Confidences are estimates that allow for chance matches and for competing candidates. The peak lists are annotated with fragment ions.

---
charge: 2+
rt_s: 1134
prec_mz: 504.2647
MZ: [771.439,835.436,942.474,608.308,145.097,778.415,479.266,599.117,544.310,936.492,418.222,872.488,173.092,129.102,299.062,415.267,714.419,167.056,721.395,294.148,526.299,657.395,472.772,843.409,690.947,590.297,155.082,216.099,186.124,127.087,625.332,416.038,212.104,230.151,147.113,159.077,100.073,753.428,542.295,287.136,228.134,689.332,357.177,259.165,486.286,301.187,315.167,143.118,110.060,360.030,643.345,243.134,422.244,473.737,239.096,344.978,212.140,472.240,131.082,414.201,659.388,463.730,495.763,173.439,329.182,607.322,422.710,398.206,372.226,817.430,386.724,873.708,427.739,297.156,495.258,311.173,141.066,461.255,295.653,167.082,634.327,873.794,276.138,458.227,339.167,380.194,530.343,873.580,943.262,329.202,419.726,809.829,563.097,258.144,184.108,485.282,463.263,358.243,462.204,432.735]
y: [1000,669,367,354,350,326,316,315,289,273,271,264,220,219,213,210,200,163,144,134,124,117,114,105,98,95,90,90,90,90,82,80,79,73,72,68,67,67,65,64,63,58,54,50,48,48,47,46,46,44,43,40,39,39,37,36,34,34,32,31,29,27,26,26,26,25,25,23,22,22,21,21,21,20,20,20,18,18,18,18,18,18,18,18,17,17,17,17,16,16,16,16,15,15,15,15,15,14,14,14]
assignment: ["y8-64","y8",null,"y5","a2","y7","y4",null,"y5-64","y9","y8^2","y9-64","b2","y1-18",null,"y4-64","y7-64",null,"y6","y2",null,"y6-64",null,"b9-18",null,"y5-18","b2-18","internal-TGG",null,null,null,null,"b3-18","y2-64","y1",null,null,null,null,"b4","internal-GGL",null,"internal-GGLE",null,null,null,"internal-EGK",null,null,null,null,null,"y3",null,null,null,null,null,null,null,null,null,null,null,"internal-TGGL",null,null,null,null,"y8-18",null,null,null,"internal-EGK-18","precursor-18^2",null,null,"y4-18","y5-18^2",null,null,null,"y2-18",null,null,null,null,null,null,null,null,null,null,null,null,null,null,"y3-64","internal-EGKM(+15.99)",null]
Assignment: ATGGLEGKM(+15.99)K, high
Mods: oxidation on M9
Monoisotopic mass: 1006.5117 Da
Error: +3.1 ppm
Protein: Neuroblast differentiation-associated protein AHNAK (AHNAK, Q09666)
Position in protein: 475-484
Taxon: Homo sapiens

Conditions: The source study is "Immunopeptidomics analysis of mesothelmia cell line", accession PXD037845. The sample was obtained from Homo sapiens. Which protease was used? None; the peptides were measured undigested. Measured on Orbitrap Fusion.